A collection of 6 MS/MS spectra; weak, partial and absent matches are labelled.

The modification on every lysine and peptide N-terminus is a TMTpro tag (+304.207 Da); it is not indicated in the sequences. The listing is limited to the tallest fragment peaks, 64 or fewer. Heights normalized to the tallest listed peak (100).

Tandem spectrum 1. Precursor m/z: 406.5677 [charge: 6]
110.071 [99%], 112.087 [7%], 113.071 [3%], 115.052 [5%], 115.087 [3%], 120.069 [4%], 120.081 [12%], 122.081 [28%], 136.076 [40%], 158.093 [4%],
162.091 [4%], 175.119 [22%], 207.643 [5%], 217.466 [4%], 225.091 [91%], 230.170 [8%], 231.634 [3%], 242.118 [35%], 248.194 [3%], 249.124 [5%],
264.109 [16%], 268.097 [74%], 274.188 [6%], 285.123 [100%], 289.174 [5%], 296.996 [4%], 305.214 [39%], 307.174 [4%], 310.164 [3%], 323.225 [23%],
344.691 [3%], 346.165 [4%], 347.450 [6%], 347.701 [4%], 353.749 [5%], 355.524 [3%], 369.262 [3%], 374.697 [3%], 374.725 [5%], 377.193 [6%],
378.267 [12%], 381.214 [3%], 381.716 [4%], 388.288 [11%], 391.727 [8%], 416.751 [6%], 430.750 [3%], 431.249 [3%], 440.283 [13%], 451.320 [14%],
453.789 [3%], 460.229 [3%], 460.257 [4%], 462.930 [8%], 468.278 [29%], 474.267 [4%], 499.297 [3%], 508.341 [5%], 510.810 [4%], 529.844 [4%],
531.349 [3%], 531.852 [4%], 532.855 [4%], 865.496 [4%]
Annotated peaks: no ion series assigned
Putative peptide: no reliable match

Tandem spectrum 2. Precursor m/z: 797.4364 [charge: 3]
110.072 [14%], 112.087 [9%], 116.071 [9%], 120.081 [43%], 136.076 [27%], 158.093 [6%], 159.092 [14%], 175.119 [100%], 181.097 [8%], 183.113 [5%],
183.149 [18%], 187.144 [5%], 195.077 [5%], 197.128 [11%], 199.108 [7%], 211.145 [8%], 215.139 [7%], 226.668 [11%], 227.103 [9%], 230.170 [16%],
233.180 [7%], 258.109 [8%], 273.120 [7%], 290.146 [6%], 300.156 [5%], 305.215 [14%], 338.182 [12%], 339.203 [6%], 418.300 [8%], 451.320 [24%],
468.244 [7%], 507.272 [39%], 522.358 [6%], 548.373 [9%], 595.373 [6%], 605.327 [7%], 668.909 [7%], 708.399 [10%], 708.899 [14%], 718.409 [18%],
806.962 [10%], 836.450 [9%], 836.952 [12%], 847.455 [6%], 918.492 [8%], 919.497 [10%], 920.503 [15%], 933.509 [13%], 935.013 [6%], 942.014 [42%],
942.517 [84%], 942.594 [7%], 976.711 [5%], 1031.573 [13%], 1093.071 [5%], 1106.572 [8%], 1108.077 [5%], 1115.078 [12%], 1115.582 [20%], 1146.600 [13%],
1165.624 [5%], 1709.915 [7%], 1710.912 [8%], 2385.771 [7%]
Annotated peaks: no ion series assigned
Putative peptide: unidentified

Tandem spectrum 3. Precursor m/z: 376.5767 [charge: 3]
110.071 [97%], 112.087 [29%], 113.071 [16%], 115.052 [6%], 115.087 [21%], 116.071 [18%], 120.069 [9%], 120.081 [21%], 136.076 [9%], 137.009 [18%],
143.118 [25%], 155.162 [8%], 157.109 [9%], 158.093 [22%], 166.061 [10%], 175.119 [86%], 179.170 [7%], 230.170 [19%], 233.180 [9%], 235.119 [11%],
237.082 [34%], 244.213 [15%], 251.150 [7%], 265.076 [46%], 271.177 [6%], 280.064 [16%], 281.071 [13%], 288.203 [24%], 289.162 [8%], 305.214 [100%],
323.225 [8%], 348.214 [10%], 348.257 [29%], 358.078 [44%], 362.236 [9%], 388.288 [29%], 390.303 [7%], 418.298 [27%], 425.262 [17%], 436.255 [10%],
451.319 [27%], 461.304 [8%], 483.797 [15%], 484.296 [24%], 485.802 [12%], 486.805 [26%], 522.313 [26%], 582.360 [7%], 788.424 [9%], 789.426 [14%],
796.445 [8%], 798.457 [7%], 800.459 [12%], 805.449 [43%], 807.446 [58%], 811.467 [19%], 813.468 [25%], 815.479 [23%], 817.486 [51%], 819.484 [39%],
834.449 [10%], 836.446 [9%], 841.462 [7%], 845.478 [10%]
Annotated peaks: no ion series assigned
Putative peptide: none found

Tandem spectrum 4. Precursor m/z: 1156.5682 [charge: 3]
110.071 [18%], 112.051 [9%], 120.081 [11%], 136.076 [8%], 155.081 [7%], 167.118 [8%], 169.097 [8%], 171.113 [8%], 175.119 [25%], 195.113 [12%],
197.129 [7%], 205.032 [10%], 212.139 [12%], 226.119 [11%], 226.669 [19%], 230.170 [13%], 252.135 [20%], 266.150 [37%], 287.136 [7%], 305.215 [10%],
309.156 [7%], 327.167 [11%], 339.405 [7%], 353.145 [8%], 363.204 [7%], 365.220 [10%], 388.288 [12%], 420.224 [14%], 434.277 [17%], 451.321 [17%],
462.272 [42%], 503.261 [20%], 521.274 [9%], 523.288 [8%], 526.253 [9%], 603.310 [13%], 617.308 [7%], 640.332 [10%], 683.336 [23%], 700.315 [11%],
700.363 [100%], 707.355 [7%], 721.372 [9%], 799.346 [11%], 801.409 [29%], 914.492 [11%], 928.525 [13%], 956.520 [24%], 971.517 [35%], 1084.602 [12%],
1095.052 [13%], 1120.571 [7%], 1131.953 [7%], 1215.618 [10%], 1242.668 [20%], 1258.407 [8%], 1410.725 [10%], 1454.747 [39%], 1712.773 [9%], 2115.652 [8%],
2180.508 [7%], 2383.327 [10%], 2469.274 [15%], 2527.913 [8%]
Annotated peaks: no ion series assigned
Putative peptide: unidentified

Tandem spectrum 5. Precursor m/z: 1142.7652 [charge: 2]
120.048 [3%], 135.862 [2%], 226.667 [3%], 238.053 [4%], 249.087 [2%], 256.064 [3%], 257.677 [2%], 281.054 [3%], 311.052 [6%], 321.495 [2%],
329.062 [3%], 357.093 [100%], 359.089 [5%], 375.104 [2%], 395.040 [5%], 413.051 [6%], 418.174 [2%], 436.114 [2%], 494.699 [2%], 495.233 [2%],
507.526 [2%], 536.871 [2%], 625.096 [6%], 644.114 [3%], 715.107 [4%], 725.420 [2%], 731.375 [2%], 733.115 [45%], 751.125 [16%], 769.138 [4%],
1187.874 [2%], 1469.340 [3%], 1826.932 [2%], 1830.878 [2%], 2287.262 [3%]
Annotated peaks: no ion series assigned
Putative peptide: no peptide assigned

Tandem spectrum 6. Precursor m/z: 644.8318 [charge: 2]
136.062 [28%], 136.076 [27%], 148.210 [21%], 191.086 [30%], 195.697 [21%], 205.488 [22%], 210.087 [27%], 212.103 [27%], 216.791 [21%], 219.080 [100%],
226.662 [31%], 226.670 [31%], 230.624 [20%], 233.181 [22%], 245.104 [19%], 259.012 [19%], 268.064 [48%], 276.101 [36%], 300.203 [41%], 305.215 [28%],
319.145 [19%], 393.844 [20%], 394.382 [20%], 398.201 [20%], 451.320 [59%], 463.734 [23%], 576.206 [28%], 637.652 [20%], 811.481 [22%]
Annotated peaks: no ion series assigned
Putative peptide: unassigned

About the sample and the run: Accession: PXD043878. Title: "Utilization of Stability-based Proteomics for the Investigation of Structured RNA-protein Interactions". The specimen is from Homo sapiens. Sample conditions: strain: LNCaP; material: nuclear lysate. Digestion of the proteins employed trypsin. How were the spectra acquired? On Orbitrap Exploris 480, using HCD.